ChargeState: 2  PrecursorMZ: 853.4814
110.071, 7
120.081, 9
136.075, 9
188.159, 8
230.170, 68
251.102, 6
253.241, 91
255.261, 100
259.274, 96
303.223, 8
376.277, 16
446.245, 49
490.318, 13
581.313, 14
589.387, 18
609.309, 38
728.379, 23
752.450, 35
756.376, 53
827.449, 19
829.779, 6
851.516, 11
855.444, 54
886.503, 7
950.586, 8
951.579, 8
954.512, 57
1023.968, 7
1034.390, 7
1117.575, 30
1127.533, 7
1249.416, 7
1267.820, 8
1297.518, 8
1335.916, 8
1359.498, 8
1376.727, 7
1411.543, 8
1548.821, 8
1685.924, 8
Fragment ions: 376.277 y1 +K[TMT6plex]; 490.318 y2 +N; 589.387 y3 +V; 752.450 y4 +Y; 851.516 y5 +V; 950.586 y6 +V; 446.245 b2 +[TMT6plex]-TD; 609.309 b3 +Y; 756.376 b4 +F; 855.444 b5 +V; 954.512 b6 +V; 1117.575 b7 +Y; 303.223 a1; 581.313 a3; 728.379 a4; 827.449 a5; 120.081 immonium F; 136.075 immonium Y; 230.170 intact tag
Shortlist:
1) [TMT6plex]-TDYFVVYVNK[TMT6plex] (prob. 99%)
Modifications: a TMT 6/10/11-plex tag on the N-terminus and a TMT 6/10/11-plex tag on K10
Calculated monoisotopic mass: 1704.9493 Da
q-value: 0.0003
Organism: Mytilus galloprovincialis
Observed mass: 1704.948 Da
Order taken from the database: T1-D2

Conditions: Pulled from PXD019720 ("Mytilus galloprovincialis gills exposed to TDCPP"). The biological source of the sample is Mytilus galloprovincialis. Sample details: run type: fraction series; material: gills; mixed conditions: control, solvent control (acetone) and TDCPP 10 µg/L at 7 and 28 days; extract: high pH reversed-phase peptide fraction; fraction: fraction 6. The proteins had been digested by trypsin. Instrument = LTQ Orbitrap Elite.